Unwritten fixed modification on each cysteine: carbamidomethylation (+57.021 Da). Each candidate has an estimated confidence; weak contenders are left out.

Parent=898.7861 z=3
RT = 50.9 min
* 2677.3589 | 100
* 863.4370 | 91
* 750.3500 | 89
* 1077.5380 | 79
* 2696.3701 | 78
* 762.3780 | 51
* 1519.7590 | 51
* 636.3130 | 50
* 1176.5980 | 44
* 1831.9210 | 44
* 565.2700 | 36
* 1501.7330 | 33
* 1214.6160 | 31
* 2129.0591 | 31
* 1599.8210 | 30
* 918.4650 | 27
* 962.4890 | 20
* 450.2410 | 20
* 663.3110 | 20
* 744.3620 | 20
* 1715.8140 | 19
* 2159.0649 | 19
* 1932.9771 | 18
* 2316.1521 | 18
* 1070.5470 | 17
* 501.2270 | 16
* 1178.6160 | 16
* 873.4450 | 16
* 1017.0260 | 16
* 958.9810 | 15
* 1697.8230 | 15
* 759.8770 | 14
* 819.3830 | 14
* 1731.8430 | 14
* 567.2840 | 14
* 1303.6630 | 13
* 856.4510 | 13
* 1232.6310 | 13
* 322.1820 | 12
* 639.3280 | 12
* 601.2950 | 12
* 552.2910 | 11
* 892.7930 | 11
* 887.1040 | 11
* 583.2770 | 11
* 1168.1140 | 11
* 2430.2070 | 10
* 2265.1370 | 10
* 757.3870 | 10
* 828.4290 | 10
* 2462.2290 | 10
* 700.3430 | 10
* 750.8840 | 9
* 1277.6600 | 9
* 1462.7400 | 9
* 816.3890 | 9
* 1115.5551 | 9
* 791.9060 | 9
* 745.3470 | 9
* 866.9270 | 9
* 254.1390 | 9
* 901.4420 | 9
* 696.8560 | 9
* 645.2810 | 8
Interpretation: VNFSSQVGVNTVANTVDVLNADQFR, 99%
Modifications: none
Formula: C116H184N34O40
Calculated mass: 2693.3409 Da
Precursor mass error: -1.6 ppm
Cleavages seen: 15 of 24
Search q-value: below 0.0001
Protein match: SusC-like TonB-dependent receptor (Fjoh_1405, A5FK31)
Fragment annotation: 322.18 y2+, 450.24 y3+, 565.27 y4+, 636.31 y5+, 750.35 y6+, 863.44 y7+, 962.49 y8+, 1077.54 y9+, 1176.60 y10+, 1277.66 y11+, 639.33 y11++, 1462.74 y13+, 1932.98 y18+, 663.31 b6+, 762.38 b7+, 918.47 b9+, 1232.63 b12+, 1303.66 b13+, 1831.92 b18+, 2316.15 y22-H2O+, 744.36 b7-H2O+, 745.35 b7-NH3+, 901.44 b9-NH3+, 1115.56 b11-H2O+, 1214.62 b12-H2O+, 1501.73 b15-NH3+, 1599.82 b16-H2O+, 1715.81 b17-NH3+, 892.79 precursor-H2O+++

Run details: Taxonomy: Flavobacterium johnsoniae. The digestion used trypsin. Analysis was carried out on timsTOF Pro.